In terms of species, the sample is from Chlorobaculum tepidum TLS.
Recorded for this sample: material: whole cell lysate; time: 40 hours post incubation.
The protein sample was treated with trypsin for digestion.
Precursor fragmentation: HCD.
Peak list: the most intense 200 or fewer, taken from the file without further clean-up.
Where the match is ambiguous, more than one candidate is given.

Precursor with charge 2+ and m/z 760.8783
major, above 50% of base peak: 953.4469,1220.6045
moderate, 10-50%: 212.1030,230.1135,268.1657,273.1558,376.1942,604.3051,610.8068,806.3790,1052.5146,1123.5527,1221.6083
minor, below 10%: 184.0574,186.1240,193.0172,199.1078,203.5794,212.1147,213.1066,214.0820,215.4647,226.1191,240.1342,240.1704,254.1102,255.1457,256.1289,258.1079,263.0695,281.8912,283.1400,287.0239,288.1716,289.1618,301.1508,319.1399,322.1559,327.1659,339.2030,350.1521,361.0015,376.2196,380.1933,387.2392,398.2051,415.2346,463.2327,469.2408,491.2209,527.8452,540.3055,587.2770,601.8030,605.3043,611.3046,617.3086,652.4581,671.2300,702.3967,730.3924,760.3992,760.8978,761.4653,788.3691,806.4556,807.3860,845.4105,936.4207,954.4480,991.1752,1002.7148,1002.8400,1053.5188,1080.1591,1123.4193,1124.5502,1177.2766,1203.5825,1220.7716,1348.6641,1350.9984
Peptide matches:
  ATGAPAVFW[Oxidation]LDSNR: 90%
Theoretical neutral mass: 1519.7419 Da; Mass error: +0.1 ppm; Intensity explained: 88%; Backbone bonds with an ion: 11 of 13; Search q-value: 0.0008; Order not fixed by the main ion series: A1-T2, N13-R14
Peak annotations:
212.1030 → b(3)-H2O
213.1066 → b(3)-H2O iso1
226.1191 → internal GAP
230.1135 → b(3)
240.1342 → internal APA
268.1657 → internal PAV
273.1558 → a(4)
283.1400 → b(4)-H2O
289.1618 → y(2)
301.1508 → b(4)
322.1559 → internal FW[Oxidation]-CO
327.1659 → internal TGAP
339.2030 → internal APAV
350.1521 → internal FW[Oxidation]
376.1942 → y(3)
380.1933 → b(5)-H2O
398.2051 → b(5)
415.2346 → internal PAVF
463.2327 → internal FW[Oxidation]L
469.2408 → b(6)
491.2209 → y(4)
587.2770 → y(5)-NH3
601.8030 → y(10)-H2O++
604.3051 → y(5)
605.3043 → y(5) iso1
610.8068 → y(10)++
611.3046 → y(10)++ iso1
617.3086 → internal PAVFW[Oxidation]
730.3924 → internal PAVFW[Oxidation]L
788.3691 → y(6)-H2O
806.3790 → y(6)
807.3860 → y(6) iso1
936.4207 → y(7)-NH3
953.4469 → y(7)
954.4480 → y(7) iso1
1052.5146 → y(8)
1053.5188 → y(8) iso1
1123.5527 → y(9)
1124.5502 → y(9) iso1
1203.5825 → y(10)-NH3
1220.6045 → y(10)
1221.6083 → y(10) iso1
1348.6641 → y(12)